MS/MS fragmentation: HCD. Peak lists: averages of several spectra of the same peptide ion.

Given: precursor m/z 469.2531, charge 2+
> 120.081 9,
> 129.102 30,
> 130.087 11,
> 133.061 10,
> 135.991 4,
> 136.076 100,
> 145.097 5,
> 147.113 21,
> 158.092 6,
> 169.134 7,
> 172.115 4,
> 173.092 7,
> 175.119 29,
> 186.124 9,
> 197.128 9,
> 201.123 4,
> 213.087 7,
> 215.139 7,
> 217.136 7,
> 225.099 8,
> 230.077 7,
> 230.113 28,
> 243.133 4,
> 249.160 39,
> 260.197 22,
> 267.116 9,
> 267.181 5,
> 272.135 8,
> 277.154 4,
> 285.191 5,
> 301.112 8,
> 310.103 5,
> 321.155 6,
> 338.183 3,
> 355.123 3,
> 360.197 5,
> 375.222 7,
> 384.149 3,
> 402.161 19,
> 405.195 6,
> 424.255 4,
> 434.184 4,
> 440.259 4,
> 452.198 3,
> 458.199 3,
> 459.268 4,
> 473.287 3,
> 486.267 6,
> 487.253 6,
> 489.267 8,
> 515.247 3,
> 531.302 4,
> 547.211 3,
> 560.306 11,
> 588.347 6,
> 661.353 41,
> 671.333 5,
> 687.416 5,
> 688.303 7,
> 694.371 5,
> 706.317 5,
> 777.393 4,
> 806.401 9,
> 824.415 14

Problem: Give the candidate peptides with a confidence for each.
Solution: {"IYTANDLK": "secure"}

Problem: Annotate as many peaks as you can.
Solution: 136.076 = immonium Y, 661.353 = y6, 249.160 = a2, 129.102 = y1-H2O, 260.197 = y2, 147.113 = y1, 402.161 = int TAND, 824.415 = y7, 560.306 = y5, 130.087 = y1-NH3, 806.401 = y7-H2O, 489.267 = y4, 301.112 = int AND, 173.092 = int TA, 375.222 = y3, 230.077 = int ND, 145.097 = int TA-CO, 277.154 = b2

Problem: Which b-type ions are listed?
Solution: b2.

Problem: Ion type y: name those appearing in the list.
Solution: y1, y2, y3, y4, y5, y6 and y7.

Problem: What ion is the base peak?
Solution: That peak, m/z 136.076, is immonium Y: the immonium ion of tyrosine.